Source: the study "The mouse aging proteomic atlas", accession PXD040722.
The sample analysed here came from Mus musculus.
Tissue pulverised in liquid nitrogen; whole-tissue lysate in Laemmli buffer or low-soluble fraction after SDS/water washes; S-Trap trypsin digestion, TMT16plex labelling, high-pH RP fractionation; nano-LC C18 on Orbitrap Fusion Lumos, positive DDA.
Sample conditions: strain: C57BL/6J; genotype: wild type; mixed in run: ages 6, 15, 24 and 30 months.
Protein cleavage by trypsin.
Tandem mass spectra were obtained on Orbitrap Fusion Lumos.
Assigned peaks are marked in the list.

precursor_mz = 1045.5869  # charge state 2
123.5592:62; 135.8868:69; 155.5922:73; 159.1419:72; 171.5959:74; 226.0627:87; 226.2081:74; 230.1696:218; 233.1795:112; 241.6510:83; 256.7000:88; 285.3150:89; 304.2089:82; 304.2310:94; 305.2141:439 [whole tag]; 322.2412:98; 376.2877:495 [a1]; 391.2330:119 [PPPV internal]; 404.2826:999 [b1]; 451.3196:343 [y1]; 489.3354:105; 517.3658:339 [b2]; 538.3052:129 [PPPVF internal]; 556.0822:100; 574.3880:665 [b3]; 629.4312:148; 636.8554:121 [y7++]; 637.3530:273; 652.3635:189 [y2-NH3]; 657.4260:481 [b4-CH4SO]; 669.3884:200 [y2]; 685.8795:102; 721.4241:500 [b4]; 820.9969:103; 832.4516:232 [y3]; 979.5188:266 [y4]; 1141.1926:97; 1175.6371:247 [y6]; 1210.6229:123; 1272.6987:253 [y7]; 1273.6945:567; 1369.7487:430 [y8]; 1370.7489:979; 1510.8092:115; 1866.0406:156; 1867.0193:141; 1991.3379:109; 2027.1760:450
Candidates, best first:
* (+304.21)-VIGM(+15.99)PPPVFYW(+31.99)K(+304.21) [90%]
Modified residues: a TMTpro tag on the N-terminus, oxidation on M4, dioxidation on W11 and a TMTpro tag on K12
Molecular formula: C89[13C]14H154N16[15N]4O23S
Monoisotopic mass: 2089.1568 Da
Precursor mass error: +1.2 ppm
Bond coverage: 10 of 11
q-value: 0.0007
Organism: Mus musculus
Order taken from the database: P7-V8